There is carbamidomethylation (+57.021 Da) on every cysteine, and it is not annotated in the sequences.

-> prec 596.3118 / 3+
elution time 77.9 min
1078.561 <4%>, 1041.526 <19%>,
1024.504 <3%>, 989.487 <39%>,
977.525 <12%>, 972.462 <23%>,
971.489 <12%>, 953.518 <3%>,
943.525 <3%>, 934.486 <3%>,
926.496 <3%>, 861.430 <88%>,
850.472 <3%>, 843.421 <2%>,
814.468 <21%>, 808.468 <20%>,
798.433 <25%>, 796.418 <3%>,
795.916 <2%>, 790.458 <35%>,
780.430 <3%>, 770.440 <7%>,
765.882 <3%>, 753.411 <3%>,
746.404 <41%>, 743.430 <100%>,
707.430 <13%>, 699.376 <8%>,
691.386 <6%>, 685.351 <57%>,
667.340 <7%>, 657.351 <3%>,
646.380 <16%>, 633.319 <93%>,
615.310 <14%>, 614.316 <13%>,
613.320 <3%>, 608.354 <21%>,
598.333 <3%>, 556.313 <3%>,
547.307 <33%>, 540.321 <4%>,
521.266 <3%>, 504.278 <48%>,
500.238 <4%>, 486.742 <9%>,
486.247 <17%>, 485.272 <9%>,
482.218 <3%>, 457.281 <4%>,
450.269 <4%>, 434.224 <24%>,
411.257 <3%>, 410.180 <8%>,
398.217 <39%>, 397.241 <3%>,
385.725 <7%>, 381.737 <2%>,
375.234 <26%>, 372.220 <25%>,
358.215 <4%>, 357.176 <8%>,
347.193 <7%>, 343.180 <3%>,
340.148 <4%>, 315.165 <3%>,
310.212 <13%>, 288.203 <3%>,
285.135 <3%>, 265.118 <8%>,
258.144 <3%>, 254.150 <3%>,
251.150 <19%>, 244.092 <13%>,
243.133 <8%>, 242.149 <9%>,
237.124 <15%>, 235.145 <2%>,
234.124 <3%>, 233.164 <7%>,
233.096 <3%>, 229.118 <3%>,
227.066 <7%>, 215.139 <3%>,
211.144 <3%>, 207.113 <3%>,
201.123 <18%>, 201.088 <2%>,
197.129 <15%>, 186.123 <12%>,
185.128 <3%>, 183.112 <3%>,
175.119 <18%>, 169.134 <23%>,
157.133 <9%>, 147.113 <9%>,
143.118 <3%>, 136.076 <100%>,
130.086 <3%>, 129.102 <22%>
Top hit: GKEGLEAIQDLEESLR
Certainty: near certain, 99%
Molecular formula: C75H127N21O29; Precursor error: +1.5 ppm; Backbone bonds with an ion: 13 of 15; Neutral mass: 1785.914 Da
Fragment annotation:
y5: 633.319
y7: 861.430
b7: 685.351
y4: 504.278
y6: 746.404
y8: 989.487
y3: 375.234
b8: 798.433
y8-NH3: 972.462
b10: 1041.526
internal SL: 201.123
y1: 175.119
y8-H2O²⁺: 486.247
y5-H2O: 615.310
b6: 614.316
internal QD: 244.092
b2: 186.123
y8-H2O: 971.489
internal AI-CO: 157.133
b5: 485.272
internal IQ: 242.149
internal IQD: 357.176
internal LE: 243.133
b7-H2O: 667.340
a8: 770.440
internal DL: 229.118
y2: 288.203
internal SL-H2O: 183.112
b3: 315.165
b9: 926.496
internal AI: 185.128
b10²⁺: 521.266
b10-NH3: 1024.504
b7²⁺: 343.180
internal KE: 258.144
internal LE-CO: 215.139
b8-H2O: 780.430
internal EA: 201.088
y7-H2O: 843.421
Looks chimeric with: IHFPLVTYAPVISAEK (3+), giving y1 147.113, b2 251.150, y3 347.193, b3 398.217, y4 434.224, y5 547.307, b5 608.354, y6 646.380, y7 743.430, b7 808.468, y8 814.468, y9 977.525

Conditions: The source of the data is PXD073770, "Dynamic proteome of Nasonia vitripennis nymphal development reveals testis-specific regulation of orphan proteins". The sample is from Nasonia vitripennis. Digested with trypsin. Run on Q Exactive HF.